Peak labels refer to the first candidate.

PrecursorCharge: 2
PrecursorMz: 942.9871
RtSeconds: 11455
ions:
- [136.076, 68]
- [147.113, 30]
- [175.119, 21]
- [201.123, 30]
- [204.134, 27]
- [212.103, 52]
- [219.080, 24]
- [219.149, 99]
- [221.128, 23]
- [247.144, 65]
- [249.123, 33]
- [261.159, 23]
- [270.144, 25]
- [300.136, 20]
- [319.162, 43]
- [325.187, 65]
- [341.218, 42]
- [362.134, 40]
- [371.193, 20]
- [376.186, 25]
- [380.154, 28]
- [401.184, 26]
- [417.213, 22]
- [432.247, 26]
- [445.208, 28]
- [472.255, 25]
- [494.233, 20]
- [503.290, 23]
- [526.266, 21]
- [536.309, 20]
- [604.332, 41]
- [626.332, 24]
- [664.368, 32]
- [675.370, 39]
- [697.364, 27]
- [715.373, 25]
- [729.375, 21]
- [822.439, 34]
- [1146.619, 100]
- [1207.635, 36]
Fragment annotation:
136.076  imm. Y
147.113  y1+
204.134  y2+
212.103  int. PN
219.149  a2+
247.144  b2+
261.159  int. LF
319.162  y3+
325.187  int. LPN
376.186  b3+
432.247  y4+
445.208  b4-H2O+
472.255  int. PNLF
503.290  y5+
604.332  y6+
675.370  y7+
822.439  y8+
1146.619  y11+
Putative peptide: FVESYLPNLFATALN(deam)GK
P(correct): 99%
Calculated mass: 1883.9669 Da
Error: -3.9 ppm
Share of listed intensity explained: 59%
Bond coverage: 11 of 16
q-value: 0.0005
Source protein: Large ribosomal subunit protein P1 (G4VJS1)
Protein's organism: Schistosoma mansoni
Order taken from the database: F1-V2, S4-L6, P7-L9

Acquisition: Sample from Schistosoma mansoni. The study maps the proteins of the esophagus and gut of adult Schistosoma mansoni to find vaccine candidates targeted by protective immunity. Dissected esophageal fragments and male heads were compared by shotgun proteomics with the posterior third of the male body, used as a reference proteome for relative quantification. The sample: material: male head; time: adult, 45 days after mouse infection; sex: male. The proteins were cleaved with trypsin.